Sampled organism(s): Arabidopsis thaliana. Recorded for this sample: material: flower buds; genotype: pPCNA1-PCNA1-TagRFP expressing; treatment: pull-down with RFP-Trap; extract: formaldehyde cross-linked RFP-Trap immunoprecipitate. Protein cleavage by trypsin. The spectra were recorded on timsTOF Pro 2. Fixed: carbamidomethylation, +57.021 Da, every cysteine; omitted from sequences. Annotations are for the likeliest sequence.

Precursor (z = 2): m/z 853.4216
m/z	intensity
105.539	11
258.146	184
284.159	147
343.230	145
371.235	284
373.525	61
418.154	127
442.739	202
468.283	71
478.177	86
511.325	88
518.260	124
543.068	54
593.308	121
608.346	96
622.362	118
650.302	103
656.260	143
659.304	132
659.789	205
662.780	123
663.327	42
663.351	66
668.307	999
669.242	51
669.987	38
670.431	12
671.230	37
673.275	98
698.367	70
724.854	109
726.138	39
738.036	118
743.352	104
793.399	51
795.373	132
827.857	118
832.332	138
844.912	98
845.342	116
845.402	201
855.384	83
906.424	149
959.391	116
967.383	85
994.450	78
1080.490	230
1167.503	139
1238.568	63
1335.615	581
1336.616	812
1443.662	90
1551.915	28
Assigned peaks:
663.351 → y6
906.424 → y8
1080.490 → y10
1167.503 → y11
1238.568 → y12
1335.615 → y13
668.307 → y13^2
724.854 → y14^2
258.146 → b3
371.235 → b4
468.283 → b5
659.304 → y13-18^2
659.789 → y13-17^2
795.373 → y16-17^2
608.346 → b7-18
844.912 → p-17^2
1336.616 → y13 13C
Top candidate: VSALPASSSNEATNTTR
Conf.: fairly high, 90%
PTMs: none
Calculated monoisotopic mass: 1704.8279 Da
Bond coverage: 7 of 16
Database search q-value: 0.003